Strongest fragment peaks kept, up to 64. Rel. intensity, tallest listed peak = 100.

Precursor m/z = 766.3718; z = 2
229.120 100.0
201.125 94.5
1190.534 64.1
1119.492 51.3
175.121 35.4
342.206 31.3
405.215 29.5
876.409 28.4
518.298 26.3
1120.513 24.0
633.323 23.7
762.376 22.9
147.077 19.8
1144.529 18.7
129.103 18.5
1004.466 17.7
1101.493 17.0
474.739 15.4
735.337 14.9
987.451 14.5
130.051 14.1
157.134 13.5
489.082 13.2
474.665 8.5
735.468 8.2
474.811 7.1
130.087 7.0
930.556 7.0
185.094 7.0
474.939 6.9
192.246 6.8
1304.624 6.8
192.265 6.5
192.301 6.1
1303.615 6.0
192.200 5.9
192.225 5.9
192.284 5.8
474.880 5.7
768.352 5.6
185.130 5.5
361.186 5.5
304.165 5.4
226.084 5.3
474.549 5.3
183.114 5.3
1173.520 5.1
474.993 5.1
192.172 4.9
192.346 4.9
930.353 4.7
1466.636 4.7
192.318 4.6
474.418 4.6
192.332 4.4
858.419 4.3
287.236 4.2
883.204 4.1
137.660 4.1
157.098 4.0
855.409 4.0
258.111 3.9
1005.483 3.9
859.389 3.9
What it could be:
1. DLLAS[Formyl]QNEDLTER	fairly high, 90%
Mods: formylation on S5 | Calculated mass: 1530.7162 Da | Share of listed intensity explained: 65% | Bonds covered: 11 of 12 | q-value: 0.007 | Source protein: Protein SLX4IP (SLX4IP, Q5VYV7) | Residues: 126-138 | Measured neutral mass: 1530.729 Da
Ions assigned:
229.120 100.0 b2
201.125 94.5 a2
1190.534 64.1 y10
1119.492 51.3 y9
175.121 35.4 y1
342.206 31.3 b3
405.215 29.5 y3
876.409 28.4 y7
518.298 26.3 y4
1120.513 24.0 unknown
633.323 23.7 y5
762.376 22.9 y6
147.077 19.8 unknown
1144.529 18.7 unknown
129.103 18.5 unknown
1004.466 17.7 y8
1101.493 17.0 y9-H2O
474.739 15.4 unknown
735.337 14.9 unknown
987.451 14.5 y8-NH3
130.051 14.1 unknown
157.134 13.5 LA-CO internal
489.082 13.2 unknown
474.665 8.5 unknown
735.468 8.2 unknown
474.811 7.1 unknown
130.087 7.0 unknown
930.556 7.0 unknown
185.094 7.0 unknown
474.939 6.9 unknown
192.246 6.8 unknown
1304.624 6.8 y11 iso1
192.265 6.5 unknown
192.301 6.1 unknown
1303.615 6.0 y11
192.200 5.9 unknown
192.225 5.9 unknown
192.284 5.8 unknown
474.880 5.7 unknown
768.352 5.6 unknown
185.130 5.5 LA internal
361.186 5.5 unknown
304.165 5.4 y2
226.084 5.3 unknown
474.549 5.3 unknown
183.114 5.3 unknown
1173.520 5.1 y10-NH3
474.993 5.1 unknown
192.172 4.9 unknown
192.346 4.9 unknown
930.353 4.7 unknown
1466.636 4.7 unknown
192.318 4.6 unknown
474.418 4.6 unknown
192.332 4.4 unknown
858.419 4.3 unknown
287.236 4.2 unknown
883.204 4.1 unknown
137.660 4.1 unknown
157.098 4.0 unknown
855.409 4.0 unknown
258.111 3.9 unknown
1005.483 3.9 unknown
859.389 3.9 y7-NH3

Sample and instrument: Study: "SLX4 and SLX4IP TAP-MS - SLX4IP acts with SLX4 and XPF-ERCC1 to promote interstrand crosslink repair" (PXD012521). This sample is of Homo sapiens origin. Conditions of this sample: strain: HEK293T; material: cells; genotype: stable expression of C-terminal SFB-tagged SLX4IP; treatment: mitomycin C; dose: 100 ng/ml; time: 24 h; extract: tandem affinity purification (streptavidin and S-protein beads). Protein digestion was performed with trypsin. Fragmentation by HCD; spectra measured on Q Exactive.